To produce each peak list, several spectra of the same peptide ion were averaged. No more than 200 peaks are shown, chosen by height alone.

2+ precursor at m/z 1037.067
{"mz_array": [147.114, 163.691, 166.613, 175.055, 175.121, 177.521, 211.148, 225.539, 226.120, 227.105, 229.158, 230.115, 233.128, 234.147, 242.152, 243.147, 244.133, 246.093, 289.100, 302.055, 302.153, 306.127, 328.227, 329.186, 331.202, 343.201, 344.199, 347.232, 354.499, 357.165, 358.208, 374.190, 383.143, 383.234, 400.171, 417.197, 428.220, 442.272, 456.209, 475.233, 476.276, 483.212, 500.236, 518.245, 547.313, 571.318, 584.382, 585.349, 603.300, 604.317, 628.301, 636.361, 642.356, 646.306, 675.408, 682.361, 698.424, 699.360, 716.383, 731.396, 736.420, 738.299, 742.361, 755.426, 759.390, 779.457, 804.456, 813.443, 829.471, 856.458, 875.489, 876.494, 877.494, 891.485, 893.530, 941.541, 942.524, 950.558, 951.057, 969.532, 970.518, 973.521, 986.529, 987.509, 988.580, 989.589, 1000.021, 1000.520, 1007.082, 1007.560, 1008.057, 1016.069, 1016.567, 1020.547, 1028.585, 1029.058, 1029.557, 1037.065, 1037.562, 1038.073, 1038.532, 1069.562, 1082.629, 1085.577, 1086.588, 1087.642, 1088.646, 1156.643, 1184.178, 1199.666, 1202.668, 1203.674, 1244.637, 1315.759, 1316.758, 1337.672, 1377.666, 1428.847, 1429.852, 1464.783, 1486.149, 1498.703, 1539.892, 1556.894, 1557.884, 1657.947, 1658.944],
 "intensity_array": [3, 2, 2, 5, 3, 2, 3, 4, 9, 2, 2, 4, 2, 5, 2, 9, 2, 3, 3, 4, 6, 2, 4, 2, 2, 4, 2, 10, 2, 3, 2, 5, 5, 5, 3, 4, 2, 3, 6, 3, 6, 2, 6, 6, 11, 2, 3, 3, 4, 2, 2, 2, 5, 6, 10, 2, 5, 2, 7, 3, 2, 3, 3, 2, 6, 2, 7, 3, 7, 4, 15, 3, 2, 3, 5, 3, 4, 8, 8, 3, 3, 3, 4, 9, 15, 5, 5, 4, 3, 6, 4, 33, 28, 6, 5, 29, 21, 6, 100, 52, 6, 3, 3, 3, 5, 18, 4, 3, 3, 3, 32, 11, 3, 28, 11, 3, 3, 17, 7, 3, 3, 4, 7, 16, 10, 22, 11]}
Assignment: [Acetyl]-MNKTQLIDVIAEKAELSK - 98%
Calculated mass: 2072.1187 Da | Cleavages seen: 17 of 17 | From protein: DNA-binding protein HU-alpha (hupA, P0ACF0) | Organism: Escherichia coli | Residues whose order the peaks leave open: none
Fragment ions: y11 = 1202.668, y12 = 1315.759, y15 = 1657.947, y10 = 1087.642, y13 = 1428.847, y14 = 1556.894, y8 = 875.489, y9 = 988.580, y5 = 547.313, y15 isotope = 1658.944, y12 isotope = 1316.758, y11 isotope = 1203.674, y14 isotope = 1557.884, y6 = 675.408, y3 = 347.232, int. NK = 243.147, y17++ isotope = 951.057, y17++ = 950.558, y15++ = 829.471, y13 isotope = 1429.852, y7 = 804.456, y14-NH3 = 1539.892, y4 = 476.276, precursor++ = 1037.065, y2 = 234.147, y9 isotope = 989.589, y16++ = 893.530, y10 isotope = 1088.646, int. TQL = 343.201, int. TQ = 230.115, int. IAEK = 442.272, y8 isotope = 876.494, y1 = 147.114, y17-H2O++ = 941.541, b9 = 1085.577, y8 2nd isotope = 877.494, int. QL = 242.152, int. NKT = 344.199, int. AEK = 329.186, int. KTQ = 358.208

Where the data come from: In terms of species, the sample is from Escherichia coli. Dissociation method: HCD.